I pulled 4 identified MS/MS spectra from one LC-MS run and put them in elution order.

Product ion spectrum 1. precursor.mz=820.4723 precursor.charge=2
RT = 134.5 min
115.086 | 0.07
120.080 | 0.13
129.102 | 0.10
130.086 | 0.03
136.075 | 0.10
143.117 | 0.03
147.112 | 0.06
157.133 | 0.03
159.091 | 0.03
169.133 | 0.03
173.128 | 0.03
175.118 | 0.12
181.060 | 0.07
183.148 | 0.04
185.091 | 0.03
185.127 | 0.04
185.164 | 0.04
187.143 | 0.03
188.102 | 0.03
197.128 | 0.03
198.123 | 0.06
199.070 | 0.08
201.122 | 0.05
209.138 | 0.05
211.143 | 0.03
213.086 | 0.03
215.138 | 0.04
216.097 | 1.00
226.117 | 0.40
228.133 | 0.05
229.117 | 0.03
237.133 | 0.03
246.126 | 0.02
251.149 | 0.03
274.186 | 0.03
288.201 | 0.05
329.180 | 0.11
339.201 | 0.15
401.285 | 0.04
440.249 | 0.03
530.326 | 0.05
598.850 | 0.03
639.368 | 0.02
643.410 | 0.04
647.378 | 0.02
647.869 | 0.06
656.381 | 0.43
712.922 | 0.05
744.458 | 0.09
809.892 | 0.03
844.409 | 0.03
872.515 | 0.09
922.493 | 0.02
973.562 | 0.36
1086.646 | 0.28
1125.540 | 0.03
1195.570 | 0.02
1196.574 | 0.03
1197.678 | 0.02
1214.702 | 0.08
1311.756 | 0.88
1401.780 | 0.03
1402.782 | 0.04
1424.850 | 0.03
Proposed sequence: SQIPQITQTLEILR
Confidence: confident
Also possible: none found
Theoretical neutral mass: 1638.9305 Da
Peak assignments:
115.086 | 0.07 (?)
120.080 | 0.13 (?)
129.102 | 0.10 (?)
130.086 | 0.03 (?)
136.075 | 0.10 (?)
143.117 | 0.03 (?)
147.112 | 0.06 (?)
157.133 | 0.03 (?)
159.091 | 0.03 (?)
169.133 | 0.03 (?)
173.128 | 0.03 (?)
175.118 | 0.12 (y1+)
181.060 | 0.07 (?)
183.148 | 0.04 (internal IP-CO)
185.091 | 0.03 (?)
185.127 | 0.04 (?)
185.164 | 0.04 (?)
187.143 | 0.03 (internal IT-CO)
188.102 | 0.03 (a2+)
197.128 | 0.03 (internal IT-H2O)
198.123 | 0.06 (internal PQ-CO)
199.070 | 0.08 (b2-NH3+)
201.122 | 0.05 (?)
209.138 | 0.05 (?)
211.143 | 0.03 (internal IP)
213.086 | 0.03 (?)
215.138 | 0.04 (internal IT)
216.097 | 1.00 (b2+)
226.117 | 0.40 (internal PQ)
228.133 | 0.05 (?)
229.117 | 0.03 (?)
237.133 | 0.03 (?)
246.126 | 0.02 (?)
251.149 | 0.03 (?)
274.186 | 0.03 (?)
288.201 | 0.05 (y2+)
329.180 | 0.11 (b3+)
339.201 | 0.15 (internal QIP)
401.285 | 0.04 (y3+)
440.249 | 0.03 (internal PQIT)
530.326 | 0.05 (y4+)
598.850 | 0.03 (y10-H2O++)
639.368 | 0.02 (?)
643.410 | 0.04 (y5+)
647.378 | 0.02 (y11-H2O++)
647.869 | 0.06 (y11-NH3++)
656.381 | 0.43 (y11++)
712.922 | 0.05 (y12++)
744.458 | 0.09 (y6+)
809.892 | 0.03 (?)
844.409 | 0.03 (?)
872.515 | 0.09 (y7+)
922.493 | 0.02 (?)
973.562 | 0.36 (y8+)
1086.646 | 0.28 (y9+)
1125.540 | 0.03 (?)
1195.570 | 0.02 (?)
1196.574 | 0.03 (?)
1197.678 | 0.02 (y10-NH3+)
1214.702 | 0.08 (y10+)
1311.756 | 0.88 (y11+)
1401.780 | 0.03 (?)
1402.782 | 0.04 (?)
1424.850 | 0.03 (y12+)

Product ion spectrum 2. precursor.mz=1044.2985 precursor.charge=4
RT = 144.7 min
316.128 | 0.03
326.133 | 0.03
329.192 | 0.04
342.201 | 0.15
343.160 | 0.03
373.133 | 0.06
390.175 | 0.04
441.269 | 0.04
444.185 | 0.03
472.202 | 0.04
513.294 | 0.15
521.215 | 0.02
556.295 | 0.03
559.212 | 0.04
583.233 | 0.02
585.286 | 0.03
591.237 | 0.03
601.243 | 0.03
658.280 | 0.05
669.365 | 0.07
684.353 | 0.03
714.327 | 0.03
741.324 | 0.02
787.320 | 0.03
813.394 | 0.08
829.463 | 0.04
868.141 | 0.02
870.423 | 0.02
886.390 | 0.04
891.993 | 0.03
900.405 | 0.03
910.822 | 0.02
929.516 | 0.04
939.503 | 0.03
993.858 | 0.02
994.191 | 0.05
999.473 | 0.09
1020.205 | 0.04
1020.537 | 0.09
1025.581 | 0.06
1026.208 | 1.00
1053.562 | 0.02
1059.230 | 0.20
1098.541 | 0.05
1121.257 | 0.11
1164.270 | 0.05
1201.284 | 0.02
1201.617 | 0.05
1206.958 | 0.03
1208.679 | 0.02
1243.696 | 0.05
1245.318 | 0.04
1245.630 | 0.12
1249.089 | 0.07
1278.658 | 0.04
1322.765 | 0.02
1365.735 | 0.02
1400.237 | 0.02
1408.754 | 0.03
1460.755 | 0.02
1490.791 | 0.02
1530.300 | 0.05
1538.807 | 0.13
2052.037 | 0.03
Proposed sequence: LVEVDQEWVPYSQDASLYLRPTFIGIEPSLGVSRPGR
Confidence: fairly confident
Also possible: none found
Theoretical neutral mass: 4173.1535 Da
Peak assignments:
316.128 | 0.03 (internal EW)
326.133 | 0.03 (?)
329.192 | 0.04 (y3+)
342.201 | 0.15 (b3+)
343.160 | 0.03 (internal VDQ)
373.133 | 0.06 (internal DQE)
390.175 | 0.04 (?)
441.269 | 0.04 (b4+)
444.185 | 0.03 (internal QEW)
472.202 | 0.04 (internal EVDQ)
513.294 | 0.15 (y10++)
521.215 | 0.02 (?)
556.295 | 0.03 (b5+)
559.212 | 0.04 (internal DQEW)
583.233 | 0.02 (?)
585.286 | 0.03 (?)
591.237 | 0.03 (internal PYSQD)
601.243 | 0.03 (?)
658.280 | 0.05 (?)
669.365 | 0.07 (?)
684.353 | 0.03 (b6+)
714.327 | 0.03 (?)
741.324 | 0.02 (?)
787.320 | 0.03 (?)
813.394 | 0.08 (b7+)
829.463 | 0.04 (y23+++)
868.141 | 0.02 (?)
870.423 | 0.02 (?)
886.390 | 0.04 (?)
891.993 | 0.03 (y17++)
900.405 | 0.03 (?)
910.822 | 0.02 (?)
929.516 | 0.04 (?)
939.503 | 0.03 (y26+++)
993.858 | 0.02 (y27+++)
994.191 | 0.05 (y27+++ 13C)
999.473 | 0.09 (b8+)
1020.205 | 0.04 (?)
1020.537 | 0.09 (?)
1025.581 | 0.06 (y10+)
1026.208 | 1.00 (y28+++)
1053.562 | 0.02 (?)
1059.230 | 0.20 (y29+++)
1098.541 | 0.05 (b9+)
1121.257 | 0.11 (y30+++)
1164.270 | 0.05 (y31+++)
1201.284 | 0.02 (?)
1201.617 | 0.05 (?)
1206.958 | 0.03 (y32+++)
1208.679 | 0.02 (?)
1243.696 | 0.05 (y23++)
1245.318 | 0.04 (?)
1245.630 | 0.12 (?)
1249.089 | 0.07 (?)
1278.658 | 0.04 (?)
1322.765 | 0.02 (?)
1365.735 | 0.02 (?)
1400.237 | 0.02 (y26-NH3++)
1408.754 | 0.03 (y26++)
1460.755 | 0.02 (?)
1490.791 | 0.02 (?)
1530.300 | 0.05 (y28-NH3++)
1538.807 | 0.13 (y28++)
2052.037 | 0.03 (?)

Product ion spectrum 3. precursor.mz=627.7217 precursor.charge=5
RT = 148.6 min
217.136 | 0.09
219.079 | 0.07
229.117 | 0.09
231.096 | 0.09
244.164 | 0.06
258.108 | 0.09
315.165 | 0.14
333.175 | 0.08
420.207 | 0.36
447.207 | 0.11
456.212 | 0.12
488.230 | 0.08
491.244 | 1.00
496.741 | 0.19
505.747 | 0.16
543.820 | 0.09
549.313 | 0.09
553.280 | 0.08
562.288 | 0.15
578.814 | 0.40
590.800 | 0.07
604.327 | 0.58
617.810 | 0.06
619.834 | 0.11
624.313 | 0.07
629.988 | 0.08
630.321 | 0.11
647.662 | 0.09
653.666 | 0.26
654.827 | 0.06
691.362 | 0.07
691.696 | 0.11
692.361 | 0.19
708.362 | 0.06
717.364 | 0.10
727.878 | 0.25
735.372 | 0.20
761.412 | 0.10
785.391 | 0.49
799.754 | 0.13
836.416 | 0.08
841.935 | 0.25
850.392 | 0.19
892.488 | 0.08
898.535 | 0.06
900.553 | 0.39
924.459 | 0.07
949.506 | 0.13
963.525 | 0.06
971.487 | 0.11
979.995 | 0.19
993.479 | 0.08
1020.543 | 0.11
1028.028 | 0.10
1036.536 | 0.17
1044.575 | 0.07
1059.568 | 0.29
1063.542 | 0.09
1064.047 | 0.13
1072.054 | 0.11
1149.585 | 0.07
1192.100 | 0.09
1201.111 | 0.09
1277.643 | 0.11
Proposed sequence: QSDKDHVTVIGAGVTLHEALAAADMLASEGK
Confidence: confident
Also possible: none found
Theoretical neutral mass: 3133.5714 Da
Peak assignments:
217.136 | 0.09 (?)
219.079 | 0.07 (?)
229.117 | 0.09 (?)
231.096 | 0.09 (?)
244.164 | 0.06 (?)
258.108 | 0.09 (internal AAD)
315.165 | 0.14 (y3-H2O+)
333.175 | 0.08 (y3+)
420.207 | 0.36 (y4+)
447.207 | 0.11 (b8-H2O++)
456.212 | 0.12 (b8++)
488.230 | 0.08 (?)
491.244 | 1.00 (y5+)
496.741 | 0.19 (y10++)
505.747 | 0.16 (b9++)
543.820 | 0.09 (?)
549.313 | 0.09 (?)
553.280 | 0.08 (b10-H2O++)
562.288 | 0.15 (b10++)
578.814 | 0.40 (?)
590.800 | 0.07 (b11++)
604.327 | 0.58 (y6+)
617.810 | 0.06 (b12-NH3++)
619.834 | 0.11 (?)
624.313 | 0.07 (y13++)
629.988 | 0.08 (b18+++)
630.321 | 0.11 (b18+++ 13C)
647.662 | 0.09 (?)
653.666 | 0.26 (b19+++)
654.827 | 0.06 (b13++)
691.362 | 0.07 (b20+++)
691.696 | 0.11 (b20+++ 13C)
692.361 | 0.19 (?)
708.362 | 0.06 (?)
717.364 | 0.10 (?)
727.878 | 0.25 (?)
735.372 | 0.20 (y7+)
761.412 | 0.10 (?)
785.391 | 0.49 (?)
799.754 | 0.13 (?)
836.416 | 0.08 (?)
841.935 | 0.25 (?)
850.392 | 0.19 (y8+)
892.488 | 0.08 (?)
898.535 | 0.06 (?)
900.553 | 0.39 (?)
924.459 | 0.07 (?)
949.506 | 0.13 (?)
963.525 | 0.06 (?)
971.487 | 0.11 (b19-NH3++)
979.995 | 0.19 (b19++)
993.479 | 0.08 (?)
1020.543 | 0.11 (?)
1028.028 | 0.10 (b20-NH3++)
1036.536 | 0.17 (b20++)
1044.575 | 0.07 (?)
1059.568 | 0.29 (?)
1063.542 | 0.09 (b21-NH3++)
1064.047 | 0.13 (b21-NH3++ 13C)
1072.054 | 0.11 (b21++)
1149.585 | 0.07 (?)
1192.100 | 0.09 (b24-NH3++)
1201.111 | 0.09 (?)
1277.643 | 0.11 (?)

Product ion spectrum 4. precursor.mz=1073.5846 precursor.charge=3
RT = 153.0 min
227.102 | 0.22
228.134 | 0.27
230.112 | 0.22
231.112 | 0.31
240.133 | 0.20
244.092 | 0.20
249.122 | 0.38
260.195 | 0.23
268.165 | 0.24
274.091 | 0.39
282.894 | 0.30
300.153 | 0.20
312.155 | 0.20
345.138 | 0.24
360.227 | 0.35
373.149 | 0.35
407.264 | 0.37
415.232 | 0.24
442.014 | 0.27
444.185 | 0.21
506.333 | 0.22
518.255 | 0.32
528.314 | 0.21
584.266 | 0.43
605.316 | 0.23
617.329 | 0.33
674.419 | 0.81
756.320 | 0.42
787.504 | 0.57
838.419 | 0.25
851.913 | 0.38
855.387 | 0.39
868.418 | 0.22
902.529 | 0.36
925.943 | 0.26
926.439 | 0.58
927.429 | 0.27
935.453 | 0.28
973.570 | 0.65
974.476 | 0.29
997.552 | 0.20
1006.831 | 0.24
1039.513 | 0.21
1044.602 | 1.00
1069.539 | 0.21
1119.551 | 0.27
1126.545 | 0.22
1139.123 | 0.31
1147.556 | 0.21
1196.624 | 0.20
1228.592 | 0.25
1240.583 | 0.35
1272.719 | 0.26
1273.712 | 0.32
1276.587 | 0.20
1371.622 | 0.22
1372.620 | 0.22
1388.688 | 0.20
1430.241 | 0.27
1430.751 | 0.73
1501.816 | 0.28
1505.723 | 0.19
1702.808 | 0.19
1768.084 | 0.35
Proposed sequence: IVFPNGSIDPWHALGITQDIAADLPAVFIK
Confidence: fairly confident
Also possible: none found
Theoretical neutral mass: 3217.7176 Da
Peak assignments:
227.102 | 0.22 (?)
228.134 | 0.27 (?)
230.112 | 0.22 (?)
231.112 | 0.31 (?)
240.133 | 0.20 (?)
244.092 | 0.20 (?)
249.122 | 0.38 (?)
260.195 | 0.23 (y2+)
268.165 | 0.24 (internal PAV)
274.091 | 0.39 (?)
282.894 | 0.30 (?)
300.153 | 0.20 (internal DIA)
312.155 | 0.20 (?)
345.138 | 0.24 (internal TQD)
360.227 | 0.35 (b3+)
373.149 | 0.35 (?)
407.264 | 0.37 (y3+)
415.232 | 0.24 (internal PAVF)
442.014 | 0.27 (?)
444.185 | 0.21 (?)
506.333 | 0.22 (y4+)
518.255 | 0.32 (?)
528.314 | 0.21 (internal PAVFI)
584.266 | 0.43 (internal PNGSID)
605.316 | 0.23 (internal PWHAL)
617.329 | 0.33 (?)
674.419 | 0.81 (y6+)
756.320 | 0.42 (?)
787.504 | 0.57 (y7+)
838.419 | 0.25 (?)
851.913 | 0.38 (?)
855.387 | 0.39 (?)
868.418 | 0.22 (?)
902.529 | 0.36 (y8+)
925.943 | 0.26 (?)
926.439 | 0.58 (?)
927.429 | 0.27 (?)
935.453 | 0.28 (?)
973.570 | 0.65 (y9+)
974.476 | 0.29 (?)
997.552 | 0.20 (?)
1006.831 | 0.24 (?)
1039.513 | 0.21 (?)
1044.602 | 1.00 (y10+)
1069.539 | 0.21 (?)
1119.551 | 0.27 (?)
1126.545 | 0.22 (?)
1139.123 | 0.31 (?)
1147.556 | 0.21 (?)
1196.624 | 0.20 (?)
1228.592 | 0.25 (?)
1240.583 | 0.35 (?)
1272.719 | 0.26 (y12+)
1273.712 | 0.32 (y12+ 13C)
1276.587 | 0.20 (?)
1371.622 | 0.22 (?)
1372.620 | 0.22 (?)
1388.688 | 0.20 (?)
1430.241 | 0.27 (y27++)
1430.751 | 0.73 (y27++ 13C)
1501.816 | 0.28 (y14+)
1505.723 | 0.19 (?)
1702.808 | 0.19 (?)
1768.084 | 0.35 (?)

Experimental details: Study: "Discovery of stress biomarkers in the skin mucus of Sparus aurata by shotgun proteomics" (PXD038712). Species of origin: Sparus aurata. Conditions of this sample: material: skin mucus; treatment: hypoxia. Cleavage enzyme: trypsin. The data come from Q Exactive.